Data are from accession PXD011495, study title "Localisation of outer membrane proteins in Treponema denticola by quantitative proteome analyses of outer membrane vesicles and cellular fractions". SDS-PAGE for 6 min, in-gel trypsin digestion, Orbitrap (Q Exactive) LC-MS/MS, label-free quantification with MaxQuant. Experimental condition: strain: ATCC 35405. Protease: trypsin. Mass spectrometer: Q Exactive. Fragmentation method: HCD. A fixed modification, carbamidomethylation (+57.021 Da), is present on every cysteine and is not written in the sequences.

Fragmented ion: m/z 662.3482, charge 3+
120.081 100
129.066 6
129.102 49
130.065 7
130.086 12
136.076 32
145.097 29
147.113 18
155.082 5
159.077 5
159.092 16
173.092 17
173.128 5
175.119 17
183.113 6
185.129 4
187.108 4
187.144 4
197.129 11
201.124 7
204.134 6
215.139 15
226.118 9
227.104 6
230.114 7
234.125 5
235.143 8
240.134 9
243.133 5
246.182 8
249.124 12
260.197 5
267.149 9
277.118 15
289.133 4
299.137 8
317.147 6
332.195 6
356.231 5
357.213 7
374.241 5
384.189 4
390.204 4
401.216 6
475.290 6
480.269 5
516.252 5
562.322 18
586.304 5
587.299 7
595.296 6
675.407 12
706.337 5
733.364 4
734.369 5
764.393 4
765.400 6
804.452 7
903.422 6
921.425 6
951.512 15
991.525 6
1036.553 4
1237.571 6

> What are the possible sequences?
1) TAEEKFNTIFEISTQVK: 0.99

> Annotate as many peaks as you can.
120.081,Imm-F
129.102,y1-H2O
130.086,y1-NH3
145.097,a2
147.113,y1
155.082,b2-H2O
173.092,b2
173.128,internal-IS-CO
183.113,internal-IS-H2O
187.144,internal-TI-CO
197.129,internal-TI-H2O
201.124,internal-IS
215.139,internal-TI
230.114,internal-TQ
243.133,internal-EI
246.182,y2
249.124,internal-FE-CO
277.118,internal-FE
299.137,internal-STQ-H2O
317.147,internal-STQ
356.231,y3-H2O
357.213,y3-NH3
374.241,y3
390.204,internal-IFE
475.290,y4
562.322,y5
675.407,y6
706.337,b6
804.452,y7
903.422,b8-H2O
921.425,b8
951.512,y8

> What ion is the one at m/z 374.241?
The ion observed at m/z 374.241 is y3. It represents the last 3 residues (QVK), charge 1+.

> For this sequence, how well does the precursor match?
From the calculated m/z, 662.3457, an error of +3.7 ppm follows.

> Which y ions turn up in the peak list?
y1, y2, y3, y4, y5, y6, y7 and y8.

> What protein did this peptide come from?
Methyl-accepting chemotaxis protein (TDE_2783, Q73IZ4), residues 583 to 599.